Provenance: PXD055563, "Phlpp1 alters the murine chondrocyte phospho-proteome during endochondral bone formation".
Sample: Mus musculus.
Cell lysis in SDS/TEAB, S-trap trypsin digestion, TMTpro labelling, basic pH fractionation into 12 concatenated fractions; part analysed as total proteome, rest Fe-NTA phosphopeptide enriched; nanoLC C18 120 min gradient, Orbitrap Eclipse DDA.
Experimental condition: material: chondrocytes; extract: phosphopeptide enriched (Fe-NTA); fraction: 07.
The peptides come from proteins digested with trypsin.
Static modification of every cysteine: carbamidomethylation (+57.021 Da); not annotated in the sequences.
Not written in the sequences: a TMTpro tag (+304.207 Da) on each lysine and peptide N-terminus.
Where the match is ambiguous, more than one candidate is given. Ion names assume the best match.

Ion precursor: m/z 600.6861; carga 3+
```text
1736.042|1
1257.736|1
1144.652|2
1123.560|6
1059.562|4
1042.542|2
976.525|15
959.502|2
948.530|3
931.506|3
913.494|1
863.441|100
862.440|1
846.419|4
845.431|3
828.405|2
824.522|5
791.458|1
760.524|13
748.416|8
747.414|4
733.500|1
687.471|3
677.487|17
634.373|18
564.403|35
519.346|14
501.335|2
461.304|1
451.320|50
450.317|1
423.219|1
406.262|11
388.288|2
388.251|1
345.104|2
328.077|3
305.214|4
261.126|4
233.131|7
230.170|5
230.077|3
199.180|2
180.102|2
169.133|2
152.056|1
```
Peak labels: 230.077 internal DN, 233.131 internal IM[Oxidation]-CO, 261.126 internal IM[Oxidation], 305.214 cleaved tag, 345.104 internal DND, 406.262 b1, 451.320 y1, 501.335 b2-H2O, 519.346 b2, 564.403 y2, 634.373 b3, 677.487 y3, 748.416 b4, 760.524 y4-CH4SO, 824.522 y4, 845.431 b5-H2O, 846.419 b5-NH3, 863.441 b5, 948.530 a6, 959.502 b6-NH3, 976.525 b6, 1059.562 b7-CH4SO, 1123.560 b7
Top candidate: TLDNDIM[Oxidation]LIK
Reliability: 99%
Molecular formula: C67[13C]14H140N14[15N]4O24S
Error: +0.3 ppm
Matched intensity: 88%
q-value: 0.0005
Observed mass: 1799.036 Da
Stretches of unproven order: none